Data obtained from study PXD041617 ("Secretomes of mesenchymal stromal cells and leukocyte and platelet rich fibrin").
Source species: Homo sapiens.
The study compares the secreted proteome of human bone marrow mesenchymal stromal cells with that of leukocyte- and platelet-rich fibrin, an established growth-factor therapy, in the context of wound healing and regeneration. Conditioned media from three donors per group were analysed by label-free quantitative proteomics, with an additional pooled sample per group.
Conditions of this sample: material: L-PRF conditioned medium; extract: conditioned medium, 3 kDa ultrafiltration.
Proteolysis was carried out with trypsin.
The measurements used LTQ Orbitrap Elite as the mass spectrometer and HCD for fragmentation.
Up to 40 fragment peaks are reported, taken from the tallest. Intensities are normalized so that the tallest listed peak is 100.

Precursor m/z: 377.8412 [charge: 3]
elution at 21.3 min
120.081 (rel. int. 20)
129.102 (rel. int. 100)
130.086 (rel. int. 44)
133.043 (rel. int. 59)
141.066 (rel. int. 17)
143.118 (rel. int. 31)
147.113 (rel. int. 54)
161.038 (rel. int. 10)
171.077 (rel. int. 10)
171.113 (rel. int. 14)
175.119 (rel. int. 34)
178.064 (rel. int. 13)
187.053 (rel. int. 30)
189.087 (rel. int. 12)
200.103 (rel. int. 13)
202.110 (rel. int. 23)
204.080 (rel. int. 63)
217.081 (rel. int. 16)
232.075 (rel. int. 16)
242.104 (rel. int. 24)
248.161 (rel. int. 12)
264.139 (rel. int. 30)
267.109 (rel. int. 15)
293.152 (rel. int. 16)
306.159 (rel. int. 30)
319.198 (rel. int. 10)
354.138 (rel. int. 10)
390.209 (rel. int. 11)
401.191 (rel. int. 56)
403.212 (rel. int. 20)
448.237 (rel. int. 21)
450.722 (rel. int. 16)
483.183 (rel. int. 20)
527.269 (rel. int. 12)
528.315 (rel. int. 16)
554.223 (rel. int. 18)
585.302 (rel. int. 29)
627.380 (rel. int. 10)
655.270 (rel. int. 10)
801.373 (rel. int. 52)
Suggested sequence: C[Carbamidomethyl]AVSEHEATK
Conf.: 0.99
Mods: carbamidomethylation on C1
Molecular formula: C45H74N14O18S
Calculated monoisotopic mass: 1130.5026 Da
Explained intensity: 66%
Backbone bonds with an ion: 7 of 9
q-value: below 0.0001
Taxon: Homo sapiens
Observed mass: 1130.502 Da
Peptide ends: one end was not made by the enzyme
Order not shown by the fragments: C1-A2, S4-E5
Annotated peaks: 129.102 = y1-H2O, 130.086 = y1-NH3, 133.043 = a1, 143.118 = int(AV-CO), 147.113 = y1, 171.113 = int(AV), 189.087 = int(SE-CO), 204.080 = a2, 217.081 = int(SE), 232.075 = b2, 248.161 = y2, 267.109 = int(EH), 293.152 = y5++, 319.198 = y3, 354.138 = int(SEH), 401.191 = y7++, 448.237 = y4, 450.722 = y8++, 483.183 = int(SEHE), 585.302 = y5, 801.373 = y7